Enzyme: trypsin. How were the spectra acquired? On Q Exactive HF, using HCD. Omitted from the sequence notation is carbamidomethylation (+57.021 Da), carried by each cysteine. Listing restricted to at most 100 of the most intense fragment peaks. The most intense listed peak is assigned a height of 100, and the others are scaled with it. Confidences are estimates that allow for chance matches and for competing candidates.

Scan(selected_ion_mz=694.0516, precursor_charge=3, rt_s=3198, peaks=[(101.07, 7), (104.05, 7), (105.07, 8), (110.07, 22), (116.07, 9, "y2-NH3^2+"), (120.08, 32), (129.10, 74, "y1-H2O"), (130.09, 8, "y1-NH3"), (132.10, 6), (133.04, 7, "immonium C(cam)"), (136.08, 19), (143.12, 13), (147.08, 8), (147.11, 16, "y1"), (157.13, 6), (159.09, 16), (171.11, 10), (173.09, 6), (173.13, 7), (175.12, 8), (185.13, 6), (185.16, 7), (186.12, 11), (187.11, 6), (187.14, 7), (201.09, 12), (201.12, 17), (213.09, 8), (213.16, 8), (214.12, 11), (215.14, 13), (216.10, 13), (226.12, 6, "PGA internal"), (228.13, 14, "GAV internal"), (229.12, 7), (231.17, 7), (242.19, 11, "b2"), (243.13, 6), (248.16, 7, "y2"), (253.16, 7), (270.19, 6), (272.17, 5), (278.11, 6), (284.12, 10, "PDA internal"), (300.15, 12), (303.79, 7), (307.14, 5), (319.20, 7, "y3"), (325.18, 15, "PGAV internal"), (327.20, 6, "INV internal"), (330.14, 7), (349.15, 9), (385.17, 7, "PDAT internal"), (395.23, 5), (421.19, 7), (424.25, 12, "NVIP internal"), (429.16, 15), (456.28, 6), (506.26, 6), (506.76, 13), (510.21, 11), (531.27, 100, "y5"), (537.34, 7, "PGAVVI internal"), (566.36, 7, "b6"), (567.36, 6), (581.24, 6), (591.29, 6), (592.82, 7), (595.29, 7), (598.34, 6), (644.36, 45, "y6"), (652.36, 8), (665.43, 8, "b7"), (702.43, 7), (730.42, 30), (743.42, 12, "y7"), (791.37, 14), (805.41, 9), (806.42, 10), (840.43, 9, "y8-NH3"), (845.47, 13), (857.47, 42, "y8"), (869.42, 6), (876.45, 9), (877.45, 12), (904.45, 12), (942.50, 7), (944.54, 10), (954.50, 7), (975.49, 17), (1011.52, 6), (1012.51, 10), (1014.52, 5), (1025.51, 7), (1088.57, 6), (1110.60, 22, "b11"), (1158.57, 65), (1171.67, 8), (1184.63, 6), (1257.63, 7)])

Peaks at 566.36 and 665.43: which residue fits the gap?
The gap comes to 99.07. The residue that fits is valine (V), residue mass 99.07.

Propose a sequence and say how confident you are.
IKPGAVVIDCGINVIPDATK - 99%

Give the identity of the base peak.
You are looking at y5 at m/z 531.27, which corresponds to the last 5 residues (PDATK), charge 1+.

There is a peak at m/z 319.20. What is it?
It is y3 at m/z 319.20: the last 3 residues (ATK), charge 1+.